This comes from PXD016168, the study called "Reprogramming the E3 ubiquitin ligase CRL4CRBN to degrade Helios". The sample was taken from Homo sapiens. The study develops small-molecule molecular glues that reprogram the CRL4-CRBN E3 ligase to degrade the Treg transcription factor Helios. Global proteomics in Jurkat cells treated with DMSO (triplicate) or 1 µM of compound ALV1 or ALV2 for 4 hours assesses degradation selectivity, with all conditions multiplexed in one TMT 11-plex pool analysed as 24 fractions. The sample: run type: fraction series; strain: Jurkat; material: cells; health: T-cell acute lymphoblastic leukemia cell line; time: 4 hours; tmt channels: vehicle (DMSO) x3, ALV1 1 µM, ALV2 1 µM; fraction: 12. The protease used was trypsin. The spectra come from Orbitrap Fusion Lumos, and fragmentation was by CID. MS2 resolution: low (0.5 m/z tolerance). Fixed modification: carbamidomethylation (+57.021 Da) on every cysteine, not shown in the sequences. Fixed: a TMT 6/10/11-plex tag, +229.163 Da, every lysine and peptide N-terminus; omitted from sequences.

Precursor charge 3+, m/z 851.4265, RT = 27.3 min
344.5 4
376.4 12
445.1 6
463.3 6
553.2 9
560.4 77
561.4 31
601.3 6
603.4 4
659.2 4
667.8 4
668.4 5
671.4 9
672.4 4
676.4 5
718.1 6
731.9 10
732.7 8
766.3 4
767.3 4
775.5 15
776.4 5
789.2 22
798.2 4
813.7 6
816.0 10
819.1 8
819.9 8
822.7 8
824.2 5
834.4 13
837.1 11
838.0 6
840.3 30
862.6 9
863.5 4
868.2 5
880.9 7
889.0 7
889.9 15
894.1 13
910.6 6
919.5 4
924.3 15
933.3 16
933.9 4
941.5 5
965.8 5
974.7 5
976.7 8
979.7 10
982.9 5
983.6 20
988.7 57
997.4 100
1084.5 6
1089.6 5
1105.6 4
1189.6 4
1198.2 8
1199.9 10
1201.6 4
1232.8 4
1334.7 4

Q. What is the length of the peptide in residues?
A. The peptide has 18 residues.

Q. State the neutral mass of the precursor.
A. The m/z less the proton mass (1.00728), all multiplied by 3, is 2551.258 Da.

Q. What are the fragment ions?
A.
376.4,y1 +K
463.3,y2 +S
560.4,y3 +P
775.5,y5 +SQ
862.6,y6 +S
976.7,y7 +N
553.2,b7^2+
603.4,b8^2+ +T
1334.7,b9 +E
667.8,b9^2+
731.9,b10^2+ +Q
889.9,b13^2+ +NNS
933.3,b14^2+ +S
997.4,b15^2+ +Q
671.4,y4-17
837.1,b12-18^2+
924.3,b14-18^2+
789.2,b11^2+ or y12^2+
561.4,y3 iso1
672.4,y4-17 iso1
776.4,y5 iso1
863.5,y6 iso1

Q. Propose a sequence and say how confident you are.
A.
- RPFEESETEQNNSSQPSK, probability 0.99